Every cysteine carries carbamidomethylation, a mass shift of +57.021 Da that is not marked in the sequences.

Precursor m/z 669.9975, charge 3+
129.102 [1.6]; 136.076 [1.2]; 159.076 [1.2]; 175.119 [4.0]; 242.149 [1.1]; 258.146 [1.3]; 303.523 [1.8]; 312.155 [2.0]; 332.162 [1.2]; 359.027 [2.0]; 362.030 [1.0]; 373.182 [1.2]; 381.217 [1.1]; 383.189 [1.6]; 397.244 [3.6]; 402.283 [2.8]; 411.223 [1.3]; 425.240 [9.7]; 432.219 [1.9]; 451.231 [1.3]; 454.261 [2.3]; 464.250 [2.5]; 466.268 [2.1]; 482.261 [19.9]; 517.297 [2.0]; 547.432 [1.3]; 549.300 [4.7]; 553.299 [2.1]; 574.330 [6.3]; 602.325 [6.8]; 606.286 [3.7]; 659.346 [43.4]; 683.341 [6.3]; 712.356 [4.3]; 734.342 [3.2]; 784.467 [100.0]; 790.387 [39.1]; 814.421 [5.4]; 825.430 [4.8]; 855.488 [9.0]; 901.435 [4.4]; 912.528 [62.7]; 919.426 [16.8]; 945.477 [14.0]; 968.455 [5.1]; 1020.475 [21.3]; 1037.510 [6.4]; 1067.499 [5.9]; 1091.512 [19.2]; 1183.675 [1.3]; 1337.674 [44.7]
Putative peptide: SAVGYQPTLATEMGGLQER (confidence 0.99)
PTMs: none
Mass error: -1.2 ppm
Share of listed intensity explained: 31%
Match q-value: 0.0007
Measured neutral mass: 2006.971 Da
Peptide ends: one end was not made by the enzyme
Explained peaks: 659.35 [y6], 790.39 [y7], 1020.48 [y9], 1091.51 [y10], 919.43 [y8], 602.33 [y5], 175.12 [y1], 606.29 [b6], 432.22 [y3], 258.15 [b3], 159.08 [b2], 136.08 [Y immonium]

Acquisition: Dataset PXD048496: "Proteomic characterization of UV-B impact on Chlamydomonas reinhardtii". The sample comes from Chlamydomonas reinhardtii. The sample: material: cells, membrane-enriched pellet; treatment: control (UV-B blocked); time: 16 h; medium: High Salt Medium. enzyme=trypsin. Measurements were performed with Q Exactive HF as the instrument.